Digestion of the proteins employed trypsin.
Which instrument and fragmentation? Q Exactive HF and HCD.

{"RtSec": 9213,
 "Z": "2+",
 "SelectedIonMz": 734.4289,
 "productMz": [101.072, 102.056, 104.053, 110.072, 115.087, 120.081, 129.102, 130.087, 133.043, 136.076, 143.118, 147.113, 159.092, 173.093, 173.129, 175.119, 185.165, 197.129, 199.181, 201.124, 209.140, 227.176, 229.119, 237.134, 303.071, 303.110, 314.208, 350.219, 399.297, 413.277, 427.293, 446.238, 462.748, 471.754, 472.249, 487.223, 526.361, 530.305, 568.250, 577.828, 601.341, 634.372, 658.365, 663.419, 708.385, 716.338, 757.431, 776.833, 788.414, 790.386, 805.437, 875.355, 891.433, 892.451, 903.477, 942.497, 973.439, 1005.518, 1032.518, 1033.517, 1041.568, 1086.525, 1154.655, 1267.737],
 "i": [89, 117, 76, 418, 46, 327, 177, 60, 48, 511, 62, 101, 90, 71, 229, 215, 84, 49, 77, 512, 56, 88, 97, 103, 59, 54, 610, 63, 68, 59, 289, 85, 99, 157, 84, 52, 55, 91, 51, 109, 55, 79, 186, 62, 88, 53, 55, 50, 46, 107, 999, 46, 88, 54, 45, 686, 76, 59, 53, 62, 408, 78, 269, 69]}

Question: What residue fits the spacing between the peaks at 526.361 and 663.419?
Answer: The two peaks differ by 137.058; this matches histidine (H), residue mass 137.059.

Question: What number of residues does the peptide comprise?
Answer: Length: 12 residues.

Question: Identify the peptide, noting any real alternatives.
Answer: SLIIVHPSWFIR [firm]

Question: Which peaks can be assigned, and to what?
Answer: 110.072 imm(H); 120.081 imm(F); 159.092 imm(W); 173.129 a2+; 175.119 y1+; 199.181 internal LI-CO; 201.124 b2+; 209.140 internal VH-CO; 227.176 internal LI; 237.134 internal VH; 314.208 b3+; 350.219 internal IVH; 399.297 a4+; 427.293 b4+; 462.748 y7-H2O++; 471.754 y7++; 526.361 b5+; 577.828 y9++; 634.372 y10++; 663.419 b6+; 708.385 y5+; 788.414 y6-NH3+; 805.437 y6+; 942.497 y7+; 1041.568 y8+; 1154.655 y9+; 1267.737 y10+